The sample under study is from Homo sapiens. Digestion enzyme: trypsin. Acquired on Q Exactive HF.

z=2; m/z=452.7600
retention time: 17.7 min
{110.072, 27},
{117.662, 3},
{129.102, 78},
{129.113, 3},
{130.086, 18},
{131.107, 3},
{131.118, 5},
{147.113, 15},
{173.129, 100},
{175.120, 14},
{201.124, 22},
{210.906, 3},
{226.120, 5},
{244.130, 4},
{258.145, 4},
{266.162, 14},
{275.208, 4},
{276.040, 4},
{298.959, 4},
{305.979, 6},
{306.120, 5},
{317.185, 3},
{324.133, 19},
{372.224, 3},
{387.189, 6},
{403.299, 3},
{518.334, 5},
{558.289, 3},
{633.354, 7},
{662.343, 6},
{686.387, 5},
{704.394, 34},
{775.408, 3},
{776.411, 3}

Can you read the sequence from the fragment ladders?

The 2+ precursor at m/z 452.7600 corresponds to a neutral mass of 903.505 Da.

y ions in order from the C-terminus, measured from water plus a proton (19.018):
y1 147.113: +128.095 = K
y2 275.208: +128.095 = K
y3 403.299: +128.091 = K
y4 518.334: +115.035 = D
y5 633.354: +115.020 = D
y6 704.394: +71.040 = A
Beyond the last y ion, up to the whole peptide (MH+): 200.12 = perhaps L/I + S, or T + V (order unknown)

b ions read from the N-terminal end; the starting point is a proton (1.007):
b2 201.124: +200.117 = perhaps L/I + S, or T + V (order unknown)
b? 387.189: +186.065 = perhaps W, or A + D, or E + G (order unknown)

Partial sequence: [200.117]ADDKKK.

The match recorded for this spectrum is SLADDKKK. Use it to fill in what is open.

SL accounts for the 200.117 gap (calc. 200.116).
Calculated mass 903.503 Da; observed 903.505 Da.

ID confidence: 99%
Fragment annotation: 129.102 = y1-H2O, 130.086 = y1-NH3, 147.113 = y1, 173.129 = a2, 201.124 = b2, 244.130 = DK internal, 275.208 = y2, 317.185 = y5++, 372.224 = DKK internal, 387.189 = b4, 403.299 = y3, 518.334 = y4, 633.354 = y5, 686.387 = y6-H2O, 704.394 = y6